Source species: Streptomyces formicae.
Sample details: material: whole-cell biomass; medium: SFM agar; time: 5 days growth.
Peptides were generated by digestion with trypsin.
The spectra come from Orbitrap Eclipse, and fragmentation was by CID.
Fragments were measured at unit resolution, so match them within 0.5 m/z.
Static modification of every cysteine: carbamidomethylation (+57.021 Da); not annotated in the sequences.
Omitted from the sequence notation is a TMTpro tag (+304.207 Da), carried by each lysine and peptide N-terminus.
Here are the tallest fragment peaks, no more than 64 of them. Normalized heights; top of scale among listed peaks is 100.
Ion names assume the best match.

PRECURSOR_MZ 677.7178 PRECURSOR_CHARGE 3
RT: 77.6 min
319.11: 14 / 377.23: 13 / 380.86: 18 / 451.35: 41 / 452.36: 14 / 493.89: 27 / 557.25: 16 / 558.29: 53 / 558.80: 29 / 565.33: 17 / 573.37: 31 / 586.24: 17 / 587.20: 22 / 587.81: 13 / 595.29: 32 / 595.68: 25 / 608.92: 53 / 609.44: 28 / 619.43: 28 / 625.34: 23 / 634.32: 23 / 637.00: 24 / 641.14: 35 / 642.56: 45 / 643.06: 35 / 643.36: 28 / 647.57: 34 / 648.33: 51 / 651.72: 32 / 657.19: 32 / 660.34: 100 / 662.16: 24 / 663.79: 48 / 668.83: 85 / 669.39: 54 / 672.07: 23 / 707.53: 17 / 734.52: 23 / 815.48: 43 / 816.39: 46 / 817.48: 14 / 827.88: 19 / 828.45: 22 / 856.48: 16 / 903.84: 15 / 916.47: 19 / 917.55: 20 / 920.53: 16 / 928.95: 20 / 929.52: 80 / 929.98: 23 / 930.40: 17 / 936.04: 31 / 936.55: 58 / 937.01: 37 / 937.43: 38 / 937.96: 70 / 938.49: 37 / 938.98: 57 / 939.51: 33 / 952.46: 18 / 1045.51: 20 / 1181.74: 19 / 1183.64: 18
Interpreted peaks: 377.23 y3, 380.86 b4++, 493.89 b6++, 558.29 b7++, 608.92 b8++, 619.43 y5, 672.07 precursor-H2O+++, 815.48 y7, 828.45 b12++, 856.48 b5-NH3, 916.47 y8, 928.95 b14++, 1045.51 y9
Match: RVAELLETPVIESDR
Confidence: 0.99
PTMs: only the fixed ones
Elemental formula: C82[13C]7H152N22[15N]2O29
Monoisotopic mass: 2030.1333 Da
Matched intensity: 17%
Bonds covered: 7 of 14
Source protein: Phosphoenolpyruvate carboxylase (ppc, A0A291Q9V6)
Protein positions: 158-172
Organism: Streptomyces formicae
Observed mass: 2030.132 Da
Stretches of unproven order: R1-E4, P9-V10, I11-E12, S13-D14